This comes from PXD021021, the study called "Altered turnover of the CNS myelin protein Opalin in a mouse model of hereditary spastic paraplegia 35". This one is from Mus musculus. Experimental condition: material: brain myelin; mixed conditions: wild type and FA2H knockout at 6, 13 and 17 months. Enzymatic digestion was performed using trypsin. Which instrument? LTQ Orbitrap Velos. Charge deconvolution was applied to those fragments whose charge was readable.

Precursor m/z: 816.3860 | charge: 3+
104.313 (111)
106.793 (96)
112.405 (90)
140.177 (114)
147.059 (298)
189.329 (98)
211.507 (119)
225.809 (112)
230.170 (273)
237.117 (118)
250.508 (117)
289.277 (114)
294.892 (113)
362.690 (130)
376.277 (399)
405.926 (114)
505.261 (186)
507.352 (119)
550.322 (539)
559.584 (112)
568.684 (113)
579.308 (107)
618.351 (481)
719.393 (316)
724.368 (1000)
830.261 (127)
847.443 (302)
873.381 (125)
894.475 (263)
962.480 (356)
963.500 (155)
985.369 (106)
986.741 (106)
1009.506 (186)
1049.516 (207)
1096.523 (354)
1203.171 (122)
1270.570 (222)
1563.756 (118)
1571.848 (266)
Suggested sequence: (tmt)-C(pam)TLTQDSQC(pam)SDGLC(pam)C(pam)K(tmt) (confidence 99%)
Molecular formula: C92[13C]8H169N25[15N]2O35S4 | Theoretical neutral mass: 2446.1366 Da | Precursor error: -0.2 ppm | Matched intensity: 62% | Bonds covered: 13 of 15 | Species: Mus musculus | Order taken from the database: C1-T2, G12-L13
Assignments: intact tag (230.170), y3²⁺ (362.690), y1 (376.277), b2 (505.261), y2 (550.322), b3 (618.351), b4 (719.393), y3 (724.368), b5 (847.443), y5 (894.475), b6 (962.480), y6 (1009.506), b7 (1049.516), y7 (1096.523), y8 (1270.570)